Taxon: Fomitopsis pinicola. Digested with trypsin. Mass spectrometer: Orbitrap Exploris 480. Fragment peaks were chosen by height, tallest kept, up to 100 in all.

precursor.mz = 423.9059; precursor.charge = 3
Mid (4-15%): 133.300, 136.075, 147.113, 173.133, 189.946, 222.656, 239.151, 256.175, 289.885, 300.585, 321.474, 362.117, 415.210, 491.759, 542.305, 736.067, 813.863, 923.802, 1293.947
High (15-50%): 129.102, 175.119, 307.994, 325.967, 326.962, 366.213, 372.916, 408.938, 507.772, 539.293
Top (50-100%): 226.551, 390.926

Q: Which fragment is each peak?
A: y9++ at 507.772 | y6++ at 366.213 | y1 at 175.119 | b5 at 539.293 | b2-NH3 at 239.151 | y3++ at 222.656 | y4-NH3 at 542.305 | b9++ at 491.759 | y7-NH3++ at 415.210 | b2 at 256.175

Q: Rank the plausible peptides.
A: VRPADATDRLR
Est. probability: 0.99

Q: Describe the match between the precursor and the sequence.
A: m/z (calc) = 423.9056; error = +0.7 ppm.

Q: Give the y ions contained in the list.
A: y1, y3, y6 and y9.